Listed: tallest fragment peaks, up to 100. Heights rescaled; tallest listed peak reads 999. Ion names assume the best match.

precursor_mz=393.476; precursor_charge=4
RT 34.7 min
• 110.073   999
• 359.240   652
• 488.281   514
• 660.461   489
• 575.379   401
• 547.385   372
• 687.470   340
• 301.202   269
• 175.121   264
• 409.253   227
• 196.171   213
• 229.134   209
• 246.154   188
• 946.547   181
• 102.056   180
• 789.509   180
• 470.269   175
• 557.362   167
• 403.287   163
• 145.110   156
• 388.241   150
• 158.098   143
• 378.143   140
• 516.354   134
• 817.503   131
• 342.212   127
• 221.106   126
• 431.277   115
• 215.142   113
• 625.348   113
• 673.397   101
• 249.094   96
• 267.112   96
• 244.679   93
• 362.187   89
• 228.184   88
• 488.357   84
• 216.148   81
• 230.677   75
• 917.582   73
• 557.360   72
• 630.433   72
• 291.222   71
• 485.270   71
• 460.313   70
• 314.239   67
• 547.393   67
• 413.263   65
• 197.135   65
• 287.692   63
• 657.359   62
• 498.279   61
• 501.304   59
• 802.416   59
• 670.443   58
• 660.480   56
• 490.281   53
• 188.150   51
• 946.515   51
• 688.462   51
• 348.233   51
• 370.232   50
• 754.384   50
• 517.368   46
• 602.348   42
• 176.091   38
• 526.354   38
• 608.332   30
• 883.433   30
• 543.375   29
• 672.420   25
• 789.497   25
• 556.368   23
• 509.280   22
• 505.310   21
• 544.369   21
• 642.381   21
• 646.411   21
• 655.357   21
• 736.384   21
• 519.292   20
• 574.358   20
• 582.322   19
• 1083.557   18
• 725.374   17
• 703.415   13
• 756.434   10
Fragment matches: 102.056 is imm. E, 110.073 is imm. H, 145.110 is cleaved tag, 175.121 is y1, 188.150 is a1, 216.148 is b1, 229.134 is y2-NH3, 244.679 is b2^2+, 246.154 is y2, 267.112 is internal EH, 342.212 is y3-NH3, 359.240 is y3, 409.253 is b5^2+, 470.269 is y4-H2O, 488.281 is y4, 547.385 is a3, 557.362 is b3-H2O, 575.379 is b3, 625.348 is y5, 670.443 is b4-H2O, 688.462 is b4, 736.384 is y6-H2O, 754.384 is y6, 789.509 is a5, 817.503 is b5, 883.433 is y7, 946.547 is b6, 1083.557 is y9
Peptide call: [iTRAQ4plex]-AK[iTRAQ4plex]SIEEHELAR (secure)
PTMs: an iTRAQ 4-plex tag on the N-terminus and an iTRAQ 4-plex tag on K2; Chemical formula: C62[13C]6H115N19[15N]2O21; Calculated mass: 1569.8718 Da; Bonds covered: 10 of 10; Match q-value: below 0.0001; Taxon: Acidithiobacillus ferrooxidans; Observed mass: 1569.875 Da; Order not shown by the fragments: none

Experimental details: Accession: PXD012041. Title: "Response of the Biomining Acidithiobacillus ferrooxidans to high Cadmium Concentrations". The sample originates from Acidithiobacillus ferrooxidans ATCC 53993. Sample conditions: strain: ATCC 53993; material: cells; itraq mix: control (114), adapted to 100 mM CdSO4 (115), 60 min shock in 75 mM CdSO4 (116). Cleaved with trypsin. The instrument in this experiment was TripleTOF 5600.